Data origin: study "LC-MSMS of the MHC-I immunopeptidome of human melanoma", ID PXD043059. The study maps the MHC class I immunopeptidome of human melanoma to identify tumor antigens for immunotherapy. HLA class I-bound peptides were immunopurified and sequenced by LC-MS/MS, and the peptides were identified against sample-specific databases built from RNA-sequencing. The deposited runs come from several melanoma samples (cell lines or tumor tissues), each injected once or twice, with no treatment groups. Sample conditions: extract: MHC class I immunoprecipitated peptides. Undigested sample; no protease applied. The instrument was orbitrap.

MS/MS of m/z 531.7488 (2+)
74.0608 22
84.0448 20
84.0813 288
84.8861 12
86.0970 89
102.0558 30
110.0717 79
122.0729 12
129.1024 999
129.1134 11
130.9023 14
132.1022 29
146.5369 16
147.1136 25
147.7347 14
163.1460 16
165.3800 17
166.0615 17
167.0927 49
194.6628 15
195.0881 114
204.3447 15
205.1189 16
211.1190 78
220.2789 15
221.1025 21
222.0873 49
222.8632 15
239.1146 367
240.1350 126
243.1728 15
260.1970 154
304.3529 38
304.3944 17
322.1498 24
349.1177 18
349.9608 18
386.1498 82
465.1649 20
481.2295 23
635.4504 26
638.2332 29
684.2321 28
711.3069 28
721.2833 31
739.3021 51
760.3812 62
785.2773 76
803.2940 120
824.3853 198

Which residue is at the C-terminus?
That is leucine or isoleucine (L/I).

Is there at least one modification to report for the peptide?
Yes, specifically oxidation on M3.

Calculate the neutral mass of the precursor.
1061.483 Da; that is (m/z − 1.00728) times 2.

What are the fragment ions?
132.1022: y1
260.1970: y2
824.3853: y7
481.2295: y8++
239.1146: b2
386.1498: b3
803.2940: b7
243.1728: y2-NH3
760.3812: y7-CH4SO
221.1025: b2-H2O
322.1498: b3-CH4SO
739.3021: b7-CH4SO
74.0608: a1
211.1190: a2
349.1177: int. M(ox)NS
84.0448: E-H2O immonium
84.0813: K-NH3 immonium
86.0970: L/I immonium
102.0558: E immonium
110.0717: H immonium

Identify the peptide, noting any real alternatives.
{"THM(ox)NSSEKL": "99%"}

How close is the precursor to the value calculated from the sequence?
The theoretical value, m/z 531.7479, yields a relative error of +1.8 ppm.

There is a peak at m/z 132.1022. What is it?
The peak at m/z 132.1022 belongs to y1, i.e. the last residue (L), charge 1+.

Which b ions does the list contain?
b2, b3 and b7.